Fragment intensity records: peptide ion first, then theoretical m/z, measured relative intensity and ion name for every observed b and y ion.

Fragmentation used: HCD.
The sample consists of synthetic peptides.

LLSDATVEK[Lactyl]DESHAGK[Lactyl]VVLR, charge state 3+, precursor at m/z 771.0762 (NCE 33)
175.12 33 y1
227.18 61 b2
288.20 19 y2
314.21 10 b3
387.27 22 y3
429.23 8 b4
476.29 7 y8++
486.34 18 y4
500.27 2 b5
519.81 8 y9++
584.33 4 y10++
601.32 3 b6
641.84 9 y11++
686.46 5 y5
741.90 35 y12++
743.48 50 y6
806.42 62 y13++
814.51 53 y7
855.95 46 y14++
906.48 55 y15++
942.00 29 y16++
951.57 36 y8
999.51 21 y17++
1038.61 35 y9
1043.03 100 y18++
1099.57 12 y19++
1167.65 24 y10
1282.68 52 y11
1482.79 28 y12
1611.83 31 y13
1710.90 8 y14

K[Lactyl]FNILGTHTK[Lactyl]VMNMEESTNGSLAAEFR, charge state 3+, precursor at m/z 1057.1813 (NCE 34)
175.12 100 y1
322.19 58 y2
348.19 53 b2
451.23 25 y3
462.23 97 b3
522.27 39 y4
575.32 37 b4
593.30 44 y5
642.85 11 b10++
688.40 11 b5
692.39 15 b11++
706.39 27 y6
793.42 34 y7
846.47 46 b7
850.44 84 y8
964.48 65 y9
1065.53 62 y10
1084.58 23 b9
1152.56 90 y11
1241.57 12 y22++
1281.61 71 y12
1284.69 26 b10
1383.76 29 b11
1410.65 48 y13
1411.68 28 y25++
1514.80 24 b12
1541.69 20 y14
1655.73 17 y15

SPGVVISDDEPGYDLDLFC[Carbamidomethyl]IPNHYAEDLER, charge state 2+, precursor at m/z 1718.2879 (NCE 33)
175.12 34 y1
341.18 48 b4
440.25 70 b5
1243.57 100 y10

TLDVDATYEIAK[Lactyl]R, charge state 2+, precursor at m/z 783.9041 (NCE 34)
175.12 100 y1
215.14 37 b2
330.17 62 b3
375.24 11 y2
446.27 8 y3
559.36 18 y4
688.40 18 y5
851.46 27 y6
952.51 39 y7
1023.55 39 y8
1138.57 65 y9
1237.64 19 y10
1352.67 35 y11

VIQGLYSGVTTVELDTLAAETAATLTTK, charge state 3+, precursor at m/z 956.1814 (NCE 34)
147.11 17 y1
213.16 21 b2
248.16 18 y2
341.22 21 b3
349.21 49 y3
398.24 37 b4
462.29 30 y4
511.32 32 b5
563.34 37 y5
634.38 44 y6
674.39 15 b6
705.41 29 y7
761.42 5 b7
806.46 45 y8
818.44 14 b8
917.51 40 b9
935.50 50 y9
1006.54 92 y10
1018.56 10 b10
1077.58 100 y11
1119.60 7 b11
1190.66 23 y12
1291.71 13 y13
1347.72 10 b13
1406.74 15 y14
1519.82 9 y15
1648.86 11 y16